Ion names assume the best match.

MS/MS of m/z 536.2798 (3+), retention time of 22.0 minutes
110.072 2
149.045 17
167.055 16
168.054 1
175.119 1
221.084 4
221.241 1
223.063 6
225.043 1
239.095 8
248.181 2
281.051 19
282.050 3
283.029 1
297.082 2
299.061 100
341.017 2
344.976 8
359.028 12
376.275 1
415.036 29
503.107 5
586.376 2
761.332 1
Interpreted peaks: 110.072 = imm. H, 175.119 = y1, 586.376 = b4, 761.332 = y7
Likeliest peptide: (+229.16)-VVGTIM(+15.99)GGYDGHR
Reliability: 90%
Mods: a TMT 6/10/11-plex tag on the N-terminus and oxidation on M6
Calculated monoisotopic mass: 1605.8136 Da
Backbone bonds with an ion: 3 of 12
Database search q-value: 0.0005
Order not fixed by the main ion series: V1-T4, I5-M6, G7-H12

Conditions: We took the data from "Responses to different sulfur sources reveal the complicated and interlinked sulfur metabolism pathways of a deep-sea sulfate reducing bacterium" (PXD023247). Organism: Oceanidesulfovibrio marinus. Sample conditions: run type: fraction series; strain: CS1; material: cells. Protein cleavage by trypsin. Fragmentation was carried out by HCD, with Q Exactive Plus as the instrument.